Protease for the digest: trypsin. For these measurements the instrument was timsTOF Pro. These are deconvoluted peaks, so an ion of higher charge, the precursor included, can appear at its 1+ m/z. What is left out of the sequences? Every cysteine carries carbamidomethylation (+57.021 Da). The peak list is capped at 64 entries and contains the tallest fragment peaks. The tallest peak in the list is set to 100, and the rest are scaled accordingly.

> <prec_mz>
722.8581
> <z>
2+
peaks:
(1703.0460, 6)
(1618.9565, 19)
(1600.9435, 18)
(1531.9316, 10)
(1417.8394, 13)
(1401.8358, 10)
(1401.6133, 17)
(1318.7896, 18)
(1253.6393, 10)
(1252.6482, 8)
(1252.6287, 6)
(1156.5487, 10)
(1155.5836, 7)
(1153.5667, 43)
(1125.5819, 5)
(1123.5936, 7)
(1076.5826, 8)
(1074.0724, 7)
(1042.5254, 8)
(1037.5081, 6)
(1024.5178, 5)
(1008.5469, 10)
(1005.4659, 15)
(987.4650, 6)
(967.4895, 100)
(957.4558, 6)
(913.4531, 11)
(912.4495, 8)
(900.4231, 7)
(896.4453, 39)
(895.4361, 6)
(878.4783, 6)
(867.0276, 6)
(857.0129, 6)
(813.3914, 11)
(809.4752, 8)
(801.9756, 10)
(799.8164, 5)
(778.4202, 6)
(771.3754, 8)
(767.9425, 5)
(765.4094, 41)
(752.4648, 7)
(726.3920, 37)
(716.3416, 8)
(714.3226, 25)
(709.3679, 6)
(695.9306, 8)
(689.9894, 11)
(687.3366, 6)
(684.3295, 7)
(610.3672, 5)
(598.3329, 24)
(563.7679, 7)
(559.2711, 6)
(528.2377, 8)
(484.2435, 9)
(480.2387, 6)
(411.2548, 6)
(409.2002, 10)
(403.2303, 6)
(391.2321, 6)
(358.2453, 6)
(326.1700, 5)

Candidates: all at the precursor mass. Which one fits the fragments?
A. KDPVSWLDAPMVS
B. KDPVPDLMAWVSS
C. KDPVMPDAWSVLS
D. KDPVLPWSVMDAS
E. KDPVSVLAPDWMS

The answer is B, KDPVPDLMAWVSS.

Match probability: 0.99
Peak identities: 326.1700 = PDL internal, 484.2435 = b9++, 714.3226 = PDLMAW internal, 765.4094 = b7+, 896.4453 = b8+, 967.4895 = b9+, 987.4650 = y9-H2O+, 1005.4659 = y9+, 1153.5667 = b10+, 1252.6482 = b11+